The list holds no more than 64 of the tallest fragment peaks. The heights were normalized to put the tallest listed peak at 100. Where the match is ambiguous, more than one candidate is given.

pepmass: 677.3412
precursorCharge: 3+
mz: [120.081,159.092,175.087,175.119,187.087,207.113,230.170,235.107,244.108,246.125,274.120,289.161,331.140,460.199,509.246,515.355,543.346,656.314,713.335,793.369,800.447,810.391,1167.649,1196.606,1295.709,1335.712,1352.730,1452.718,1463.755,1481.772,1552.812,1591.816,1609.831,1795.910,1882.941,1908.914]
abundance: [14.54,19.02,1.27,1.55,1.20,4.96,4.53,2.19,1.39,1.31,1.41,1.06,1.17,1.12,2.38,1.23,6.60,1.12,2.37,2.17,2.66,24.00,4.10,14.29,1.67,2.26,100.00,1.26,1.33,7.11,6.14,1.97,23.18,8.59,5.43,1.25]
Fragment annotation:
175.12,y1
289.16,y3
509.25,y5
656.31,y6
713.34,y7
810.39,y8
1167.65,y9
1295.71,y10
1352.73,y11
1481.77,y12
1552.81,y13
1609.83,y14
1795.91,y15
1882.94,y16
235.11,b2
793.37,y8-NH3
1335.71,y11-NH3
1463.76,y12-H2O
1591.82,y14-H2O
460.20,b4-H2O
207.11,a2
244.11,internal-WG
246.13,internal-SW-CO
274.12,internal-SW
331.14,internal-SWG
543.35,internal-GQK(+229.16)
120.08,Imm-F
159.09,Imm-W
230.17,whole tag
First choice: FSWGAEGQK(+229.16)PGFGYGGR [confident]
Modifications: a TMT 6/10/11-plex tag on K9
Theoretical neutral mass: 2029.0009 Da
Share of listed intensity explained: 92%
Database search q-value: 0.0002
Precursor neutral mass: 2029.002 Da
Order taken from the database: G13-Y14

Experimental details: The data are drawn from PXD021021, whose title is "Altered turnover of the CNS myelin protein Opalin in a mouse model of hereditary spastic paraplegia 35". Sample origin: Mus musculus. The sample: material: brain myelin; mixed conditions: wild type and FA2H knockout at 6, 13 and 17 months. The proteins had been digested by trypsin. The peptides were measured on LTQ Orbitrap Velos. Charge deconvolution was applied to those fragments whose charge was readable.